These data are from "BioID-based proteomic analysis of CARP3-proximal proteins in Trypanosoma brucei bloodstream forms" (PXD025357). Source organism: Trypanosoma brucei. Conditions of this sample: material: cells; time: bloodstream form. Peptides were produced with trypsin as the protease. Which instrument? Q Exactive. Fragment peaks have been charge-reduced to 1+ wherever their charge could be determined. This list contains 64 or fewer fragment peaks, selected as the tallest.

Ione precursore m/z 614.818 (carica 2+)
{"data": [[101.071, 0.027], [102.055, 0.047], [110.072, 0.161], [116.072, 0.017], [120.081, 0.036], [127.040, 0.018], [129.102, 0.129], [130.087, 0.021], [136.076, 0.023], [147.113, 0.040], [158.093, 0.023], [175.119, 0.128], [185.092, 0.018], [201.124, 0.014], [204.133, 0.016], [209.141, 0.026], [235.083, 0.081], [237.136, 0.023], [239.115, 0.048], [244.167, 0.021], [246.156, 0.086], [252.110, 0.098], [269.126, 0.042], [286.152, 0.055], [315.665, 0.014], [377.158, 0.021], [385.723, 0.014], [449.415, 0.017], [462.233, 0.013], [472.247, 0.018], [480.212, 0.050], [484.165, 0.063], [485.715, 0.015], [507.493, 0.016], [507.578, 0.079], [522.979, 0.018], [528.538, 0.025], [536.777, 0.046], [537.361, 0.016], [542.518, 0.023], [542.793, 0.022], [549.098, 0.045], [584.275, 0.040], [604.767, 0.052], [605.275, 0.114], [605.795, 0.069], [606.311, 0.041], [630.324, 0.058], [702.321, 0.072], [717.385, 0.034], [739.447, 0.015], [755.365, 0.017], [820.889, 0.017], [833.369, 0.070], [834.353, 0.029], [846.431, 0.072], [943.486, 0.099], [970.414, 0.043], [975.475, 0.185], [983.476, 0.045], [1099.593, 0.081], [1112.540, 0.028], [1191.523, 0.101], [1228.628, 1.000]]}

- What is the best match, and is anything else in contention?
  ERPTAAEVEAR, very strong

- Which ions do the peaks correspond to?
  102.055 = a1, 158.093 = y1-17, 175.119 = y1, 246.156 = y2, 269.126 = b2-17, 286.152 = b2, 472.247 = y9^2, 606.311 = parent-17^2, 755.365 = b7, 846.431 = y8, 943.486 = y9, 983.476 = b9, 1099.593 = y10, 1228.628 = parent